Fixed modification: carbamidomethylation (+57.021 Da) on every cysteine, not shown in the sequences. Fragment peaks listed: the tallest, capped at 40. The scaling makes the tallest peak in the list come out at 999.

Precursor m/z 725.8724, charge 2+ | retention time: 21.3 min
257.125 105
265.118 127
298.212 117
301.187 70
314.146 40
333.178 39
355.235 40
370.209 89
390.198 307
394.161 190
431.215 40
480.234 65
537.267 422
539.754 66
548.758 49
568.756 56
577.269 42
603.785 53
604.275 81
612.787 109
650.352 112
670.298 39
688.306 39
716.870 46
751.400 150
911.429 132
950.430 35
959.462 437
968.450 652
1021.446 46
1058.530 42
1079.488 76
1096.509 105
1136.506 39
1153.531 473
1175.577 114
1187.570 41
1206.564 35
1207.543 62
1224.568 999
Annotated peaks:
* 333.18 = y3 +EGK
* 390.20 = y4 +G
* 537.27 = y5 +F
* 650.35 = y6 +I
* 751.40 = y7 +T
* 911.43 = y8 +C
* 968.45 = y9 +G
* 1096.51 = y10 +Q
* 548.76 = y10^2+
* 1153.53 = y11 +G
* 577.27 = y11^2+
* 1224.57 = y12 +A
* 612.79 = y12^2+
* 298.21 = b3 +LIA
* 355.24 = b4 +G
* 1079.49 = y10-NH3
* 539.75 = y10-H2O^2+
* 1136.51 = y11-NH3
* 568.76 = y11-NH3^2+
* 1206.56 = y12-H2O
* 1207.54 = y12-NH3
* 603.79 = y12-H2O^2+
* 604.28 = y12-NH3^2+
* 716.87 = precursor-H2O^2+
* 257.13 = AGQ internal
* 314.15 = AGQG internal
* 370.21 = IAGQ internal
Best hit: LIAGQGCTIFGEGK, probability 99%
Chemical formula: C63H103N17O20S; Share of listed intensity explained: 78%; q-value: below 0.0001; Source protein: NAD-dependent epimerase/dehydratase family protein (HNV28_02130, A0A7Y4IDN8); Position in protein: 192-205; Measured neutral mass: 1449.730 Da

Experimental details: Species: Myxococcus xanthus. The sample: material: cells; treatment: biotin 100 µM and cephalexin 35 µg/ml; time: 4 h; medium: 1% CTT liquid medium; extract: streptavidin enrichment of biotinylated proteins, on-bead tryptic digest. Proteins were cut into peptides with trypsin. Spectra from Orbitrap Exploris 480, fragmentation method HCD.